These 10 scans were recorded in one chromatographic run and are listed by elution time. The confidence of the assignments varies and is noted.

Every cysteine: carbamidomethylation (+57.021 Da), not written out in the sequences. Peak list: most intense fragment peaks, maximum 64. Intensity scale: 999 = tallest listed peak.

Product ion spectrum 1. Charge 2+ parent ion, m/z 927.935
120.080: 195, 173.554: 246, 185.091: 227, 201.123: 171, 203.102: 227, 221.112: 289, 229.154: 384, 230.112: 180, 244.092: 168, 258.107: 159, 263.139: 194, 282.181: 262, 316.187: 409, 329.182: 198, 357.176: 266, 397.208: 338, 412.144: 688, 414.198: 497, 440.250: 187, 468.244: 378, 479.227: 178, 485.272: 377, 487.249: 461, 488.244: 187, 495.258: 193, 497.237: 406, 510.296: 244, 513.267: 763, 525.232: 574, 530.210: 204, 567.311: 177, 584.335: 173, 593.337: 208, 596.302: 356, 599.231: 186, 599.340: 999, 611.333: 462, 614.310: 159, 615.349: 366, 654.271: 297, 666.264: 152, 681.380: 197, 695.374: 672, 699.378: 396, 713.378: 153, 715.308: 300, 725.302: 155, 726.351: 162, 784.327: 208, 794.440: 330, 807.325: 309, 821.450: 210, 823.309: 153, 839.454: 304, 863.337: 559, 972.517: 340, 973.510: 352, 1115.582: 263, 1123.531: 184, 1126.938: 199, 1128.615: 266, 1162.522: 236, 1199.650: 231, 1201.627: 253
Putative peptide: VGAEGVVTVEETNSFDTT (90%)
Monoisotopic mass: 1853.8531 Da | Cleavages seen: 5 of 17 | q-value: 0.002
Peak annotations: 120.08 immonium F, 203.10 y2-H2O, 221.11 y2, 329.18 a4, 357.18 b4, 414.20 b5, 485.27 a6, 495.26 b6-H2O, 513.27 b6, 666.26 y6-H2O, 695.37 b8-H2O, 713.38 b8, 794.44 b9-H2O

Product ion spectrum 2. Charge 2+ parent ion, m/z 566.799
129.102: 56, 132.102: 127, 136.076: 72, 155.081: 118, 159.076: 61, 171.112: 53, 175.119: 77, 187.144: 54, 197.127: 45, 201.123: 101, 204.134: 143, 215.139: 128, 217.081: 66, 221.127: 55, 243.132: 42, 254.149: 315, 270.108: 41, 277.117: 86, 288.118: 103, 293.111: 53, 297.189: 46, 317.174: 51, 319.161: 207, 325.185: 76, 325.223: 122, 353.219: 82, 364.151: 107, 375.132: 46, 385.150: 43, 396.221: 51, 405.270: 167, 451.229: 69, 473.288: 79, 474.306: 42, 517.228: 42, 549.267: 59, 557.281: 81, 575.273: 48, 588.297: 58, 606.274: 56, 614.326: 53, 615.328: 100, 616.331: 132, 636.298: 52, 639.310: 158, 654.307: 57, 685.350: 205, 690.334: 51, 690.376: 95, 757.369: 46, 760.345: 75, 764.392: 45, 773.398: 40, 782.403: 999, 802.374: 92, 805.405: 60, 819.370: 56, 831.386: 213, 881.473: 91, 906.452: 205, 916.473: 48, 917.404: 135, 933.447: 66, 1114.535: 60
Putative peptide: EIYEAPGAVAL (75%)
Peak annotations: 132.10 y1, 136.08 immonium Y, 215.14 a2, 243.13 b2, 517.23 b4-H2O, 606.27 b5, 760.35 b7, 831.39 b8

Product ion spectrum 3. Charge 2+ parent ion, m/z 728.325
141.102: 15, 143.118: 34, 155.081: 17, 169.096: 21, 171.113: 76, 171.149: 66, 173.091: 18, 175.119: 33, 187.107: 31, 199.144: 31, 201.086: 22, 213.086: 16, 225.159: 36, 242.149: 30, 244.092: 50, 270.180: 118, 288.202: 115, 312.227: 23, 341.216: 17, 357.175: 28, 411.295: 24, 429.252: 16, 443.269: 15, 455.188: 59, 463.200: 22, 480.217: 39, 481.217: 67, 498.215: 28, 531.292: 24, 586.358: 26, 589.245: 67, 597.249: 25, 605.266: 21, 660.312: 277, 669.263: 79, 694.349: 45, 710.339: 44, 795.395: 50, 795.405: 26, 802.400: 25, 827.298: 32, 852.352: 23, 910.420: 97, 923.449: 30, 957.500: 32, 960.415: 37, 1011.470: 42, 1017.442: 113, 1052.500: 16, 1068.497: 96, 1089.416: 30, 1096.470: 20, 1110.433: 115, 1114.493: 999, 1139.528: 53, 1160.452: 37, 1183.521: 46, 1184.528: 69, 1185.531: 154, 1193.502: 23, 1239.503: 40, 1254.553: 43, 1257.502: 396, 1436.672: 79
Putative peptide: EAADGTDTYELNR at M+1 (90%)
Monoisotopic mass: 1453.6321 Da | Cleavages seen: 9 of 12 | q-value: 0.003
Peak annotations: 173.09 a2, 175.12 y1, 201.09 b2, 531.29 y4, 694.35 y5, 795.40 y6, 910.42 y7, 1011.47 y8, 1068.50 y9, 1183.52 y10, 1184.53 y10 iso1, 1254.55 y11

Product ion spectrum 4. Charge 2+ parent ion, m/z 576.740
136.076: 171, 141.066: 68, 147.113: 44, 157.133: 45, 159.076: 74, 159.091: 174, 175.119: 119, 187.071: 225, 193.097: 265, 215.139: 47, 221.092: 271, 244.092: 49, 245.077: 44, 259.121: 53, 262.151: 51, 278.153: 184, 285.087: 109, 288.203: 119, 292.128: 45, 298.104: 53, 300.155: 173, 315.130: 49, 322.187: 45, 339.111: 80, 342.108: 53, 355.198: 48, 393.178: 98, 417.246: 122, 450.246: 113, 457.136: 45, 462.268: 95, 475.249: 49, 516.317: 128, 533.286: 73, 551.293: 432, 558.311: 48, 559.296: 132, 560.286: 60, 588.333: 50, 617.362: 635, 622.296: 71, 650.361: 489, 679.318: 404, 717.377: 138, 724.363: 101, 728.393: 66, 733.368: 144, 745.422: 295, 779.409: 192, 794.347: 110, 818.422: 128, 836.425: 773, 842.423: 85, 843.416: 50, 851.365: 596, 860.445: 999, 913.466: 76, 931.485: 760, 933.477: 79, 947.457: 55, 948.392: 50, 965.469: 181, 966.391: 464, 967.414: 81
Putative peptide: WDGDGCSISR (99%)
Monoisotopic mass: 1151.4666 Da | Cleavages seen: 8 of 9 | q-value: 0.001
Peak annotations: 159.09 immonium W, 175.12 y1, 262.15 y2, 462.27 y4, 622.30 y5, 679.32 y6, 794.35 y7, 851.37 y8, 948.39 y9-H2O, 966.39 y9

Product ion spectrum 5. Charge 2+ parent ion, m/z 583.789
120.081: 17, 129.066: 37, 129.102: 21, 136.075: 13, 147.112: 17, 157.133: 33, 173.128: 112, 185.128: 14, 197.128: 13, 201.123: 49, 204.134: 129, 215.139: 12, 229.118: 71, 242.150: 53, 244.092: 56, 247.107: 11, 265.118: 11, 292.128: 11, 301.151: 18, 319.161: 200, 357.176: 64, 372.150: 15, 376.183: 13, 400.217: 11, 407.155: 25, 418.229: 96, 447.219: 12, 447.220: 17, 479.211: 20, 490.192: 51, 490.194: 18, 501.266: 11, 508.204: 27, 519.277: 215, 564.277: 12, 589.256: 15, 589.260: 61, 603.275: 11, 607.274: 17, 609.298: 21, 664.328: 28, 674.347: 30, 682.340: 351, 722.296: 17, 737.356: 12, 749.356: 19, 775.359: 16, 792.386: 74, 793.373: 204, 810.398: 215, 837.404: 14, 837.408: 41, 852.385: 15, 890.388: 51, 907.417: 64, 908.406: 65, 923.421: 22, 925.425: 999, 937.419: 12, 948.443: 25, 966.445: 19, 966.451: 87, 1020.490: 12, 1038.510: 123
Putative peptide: GAIDQYTVDGK (99%)
Monoisotopic mass: 1165.5615 Da | Cleavages seen: 9 of 10 | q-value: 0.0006
Peak annotations: 129.07 b2, 129.10 y1-H2O, 136.08 immonium Y, 147.11 y1, 157.13 internal AI-CO, 173.13 internal TV-CO, 185.13 internal AI, 201.12 internal TV, 204.13 y2, 229.12 internal ID, 242.15 b3, 244.09 internal DQ, 247.11 internal YT-H2O, 265.12 internal YT, 292.13 internal QY, 301.15 y3-H2O, 319.16 y3, 357.18 b4, 400.22 y4-H2O, 407.16 internal DQY, 418.23 y4, 479.21 internal YTVD, 501.27 y5-H2O, 508.20 internal DQYT, 519.28 y5, 664.33 y6-H2O, 682.34 y6, 792.39 y7-H2O, 793.37 y7-NH3, 810.40 y7, 907.42 y8-H2O, 908.41 y8-NH3, 925.43 y8, 1020.49 y9-H2O, 1038.51 y9

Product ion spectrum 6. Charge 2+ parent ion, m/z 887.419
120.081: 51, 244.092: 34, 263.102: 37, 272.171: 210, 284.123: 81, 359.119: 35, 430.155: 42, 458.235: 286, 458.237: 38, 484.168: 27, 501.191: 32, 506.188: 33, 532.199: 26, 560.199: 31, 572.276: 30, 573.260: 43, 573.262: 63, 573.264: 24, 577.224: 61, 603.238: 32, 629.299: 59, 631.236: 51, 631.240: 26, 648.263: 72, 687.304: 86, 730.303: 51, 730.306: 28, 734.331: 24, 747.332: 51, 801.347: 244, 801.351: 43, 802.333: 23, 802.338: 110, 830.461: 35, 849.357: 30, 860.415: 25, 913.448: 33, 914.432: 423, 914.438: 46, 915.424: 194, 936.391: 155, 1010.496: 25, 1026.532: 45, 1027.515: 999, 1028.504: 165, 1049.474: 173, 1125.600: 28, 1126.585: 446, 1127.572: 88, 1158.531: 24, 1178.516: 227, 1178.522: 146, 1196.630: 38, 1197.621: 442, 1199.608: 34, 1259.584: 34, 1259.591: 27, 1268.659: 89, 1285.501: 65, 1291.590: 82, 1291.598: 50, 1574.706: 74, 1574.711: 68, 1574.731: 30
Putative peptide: FDENAAVIINNN(deam)GEPR (85%)
Monoisotopic mass: 1772.8329 Da | Cleavages seen: 11 of 15 | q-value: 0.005
Peak annotations: 120.08 immonium F, 244.09 internal EN, 263.10 b2, 272.17 y2, 284.12 internal GEP, 359.12 internal DEN, 430.16 internal DENA, 458.24 y4, 506.19 b4, 560.20 b5-NH3, 573.26 y5, 577.22 b5, 631.24 b6-NH3, 648.26 b6, 687.30 y6, 730.31 b7-NH3, 747.33 b7, 801.35 y7, 860.42 b8, 914.43 y8, 1010.50 y9-NH3, 1027.52 y9, 1126.59 y10, 1197.62 y11, 1268.66 y12

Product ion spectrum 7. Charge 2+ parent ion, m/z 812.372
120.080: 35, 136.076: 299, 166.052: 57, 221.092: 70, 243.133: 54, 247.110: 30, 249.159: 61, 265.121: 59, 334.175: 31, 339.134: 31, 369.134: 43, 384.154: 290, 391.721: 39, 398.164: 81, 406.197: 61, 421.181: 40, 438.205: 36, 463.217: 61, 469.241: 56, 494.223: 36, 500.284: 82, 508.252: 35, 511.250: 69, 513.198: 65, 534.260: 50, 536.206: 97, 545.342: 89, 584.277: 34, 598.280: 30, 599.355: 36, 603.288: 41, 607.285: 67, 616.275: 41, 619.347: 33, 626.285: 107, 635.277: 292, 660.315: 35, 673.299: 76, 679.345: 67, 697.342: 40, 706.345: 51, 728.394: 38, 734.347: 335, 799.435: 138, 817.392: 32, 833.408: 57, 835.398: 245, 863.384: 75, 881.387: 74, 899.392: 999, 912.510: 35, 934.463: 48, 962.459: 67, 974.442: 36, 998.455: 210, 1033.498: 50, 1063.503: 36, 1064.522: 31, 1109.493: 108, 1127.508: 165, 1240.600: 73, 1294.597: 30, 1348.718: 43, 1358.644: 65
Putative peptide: YGYIEVPEGHDVVM(ox) (99%)
Monoisotopic mass: 1622.7287 Da | Cleavages seen: 9 of 13 | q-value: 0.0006
Peak annotations: 136.08 immonium Y, 166.05 y1, 221.09 b2, 243.13 internal IE, 247.11 y2-H2O, 265.12 y2, 334.18 internal GYI, 384.15 b3, 406.20 internal YIE, 421.18 internal PEGH, 463.22 internal GYIE, 536.21 internal PEGHD, 616.28 y5, 626.29 b5, 635.28 internal PEGHDV, 673.30 y6, 835.40 y8-CH4SO, 881.39 y8-H2O, 899.39 y8, 934.46 y9-CH4SO, 998.46 y9, 1063.50 y10-CH4SO, 1109.49 y10-H2O, 1127.51 y10, 1240.60 y11

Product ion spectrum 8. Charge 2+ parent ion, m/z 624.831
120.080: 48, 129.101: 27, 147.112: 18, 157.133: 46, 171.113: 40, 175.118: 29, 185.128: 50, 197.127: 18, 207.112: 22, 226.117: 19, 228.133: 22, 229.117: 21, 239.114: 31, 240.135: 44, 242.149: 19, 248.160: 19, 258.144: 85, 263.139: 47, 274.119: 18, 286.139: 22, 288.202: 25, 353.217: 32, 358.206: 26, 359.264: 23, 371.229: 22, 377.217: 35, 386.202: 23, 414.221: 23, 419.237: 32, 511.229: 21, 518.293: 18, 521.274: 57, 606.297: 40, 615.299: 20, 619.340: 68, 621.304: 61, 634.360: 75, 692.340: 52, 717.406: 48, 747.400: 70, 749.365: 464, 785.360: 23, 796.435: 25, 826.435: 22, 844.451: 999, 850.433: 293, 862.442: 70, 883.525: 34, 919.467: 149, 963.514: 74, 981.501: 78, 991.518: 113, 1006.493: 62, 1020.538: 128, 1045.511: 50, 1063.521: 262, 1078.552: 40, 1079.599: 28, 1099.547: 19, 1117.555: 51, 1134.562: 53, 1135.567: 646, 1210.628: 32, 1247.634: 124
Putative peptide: IGSFPQTTEIR (99%)
Monoisotopic mass: 1247.6510 Da | Cleavages seen: 9 of 10 | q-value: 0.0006
Peak annotations: 120.08 immonium F, 171.11 b2, 175.12 y1, 226.12 internal PQ, 240.14 b3-H2O, 258.14 b3, 288.20 y2, 518.29 y4, 619.34 y5, 747.40 y6, 826.44 y7-H2O, 844.45 y7, 991.52 y8, 1078.55 y9, 1117.56 y10-H2O, 1135.57 y10

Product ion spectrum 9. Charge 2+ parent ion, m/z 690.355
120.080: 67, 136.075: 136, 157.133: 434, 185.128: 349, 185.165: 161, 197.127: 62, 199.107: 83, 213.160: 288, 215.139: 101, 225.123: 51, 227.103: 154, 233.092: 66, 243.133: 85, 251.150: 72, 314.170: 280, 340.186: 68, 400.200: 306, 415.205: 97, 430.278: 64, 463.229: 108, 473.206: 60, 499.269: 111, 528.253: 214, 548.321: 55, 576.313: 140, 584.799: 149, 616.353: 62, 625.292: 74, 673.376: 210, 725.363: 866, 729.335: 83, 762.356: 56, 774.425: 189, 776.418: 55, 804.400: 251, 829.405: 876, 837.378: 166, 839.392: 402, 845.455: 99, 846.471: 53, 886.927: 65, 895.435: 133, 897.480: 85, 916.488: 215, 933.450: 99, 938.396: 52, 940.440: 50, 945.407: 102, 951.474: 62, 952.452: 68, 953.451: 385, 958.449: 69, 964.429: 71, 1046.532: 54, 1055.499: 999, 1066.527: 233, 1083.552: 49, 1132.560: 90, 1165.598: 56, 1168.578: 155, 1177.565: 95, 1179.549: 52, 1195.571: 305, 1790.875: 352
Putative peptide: AIELNNPEVHLM (99%)
Monoisotopic mass: 1378.6915 Da | Cleavages seen: 6 of 11 | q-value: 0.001
Peak annotations: 157.13 a2, 185.13 b2, 314.17 b3, 400.20 y3, 463.23 internal PEVH, 499.27 y4, 576.31 internal PEVHL, 725.36 y6, 953.45 y8, 1066.53 y9, 1177.57 y10-H2O, 1195.57 y10

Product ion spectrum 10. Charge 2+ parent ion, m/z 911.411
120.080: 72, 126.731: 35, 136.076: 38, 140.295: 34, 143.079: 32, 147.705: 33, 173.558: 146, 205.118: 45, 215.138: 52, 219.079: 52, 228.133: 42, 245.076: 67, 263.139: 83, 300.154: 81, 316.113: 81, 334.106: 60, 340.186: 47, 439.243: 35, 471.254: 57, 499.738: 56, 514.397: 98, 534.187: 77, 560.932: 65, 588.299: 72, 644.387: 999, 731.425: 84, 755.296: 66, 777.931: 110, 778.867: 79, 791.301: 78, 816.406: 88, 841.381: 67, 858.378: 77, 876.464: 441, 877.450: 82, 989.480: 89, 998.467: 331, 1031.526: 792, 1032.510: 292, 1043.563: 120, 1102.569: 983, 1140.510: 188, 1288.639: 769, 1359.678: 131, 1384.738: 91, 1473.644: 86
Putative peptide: SMDEAWAGENCGLLLR (90%)
Monoisotopic mass: 1820.8186 Da | Cleavages seen: 7 of 15 | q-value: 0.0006
Peak annotations: 219.08 b2, 245.08 internal DE, 316.11 internal DEA, 334.11 b3, 534.19 b5, 731.43 y6, 791.30 b7, 1031.53 y9, 1102.57 y10, 1288.64 y11, 1359.68 y12

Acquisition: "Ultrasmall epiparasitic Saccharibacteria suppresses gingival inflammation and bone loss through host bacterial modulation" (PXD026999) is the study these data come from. Origin (species): Schaalia odontolytica. The study asks how association with the ultrasmall epibiont Saccharibacteria (TM7) changes its host bacterium Schaalia odontolytica XH001 and its ability to induce periodontal inflammation. Cell wall proteomes of XH001 cultures with and without the TM7 epibiont (5 biological replicates each) were compared by nanoLC-MS/MS. Conditions of this sample: material: cell wall; medium: brain heart infusion (BHI) broth; time: 24 h growth; extract: mutanolysin-released cell wall proteins. Enzyme used for proteolysis: trypsin. Recorded on Orbitrap Fusion.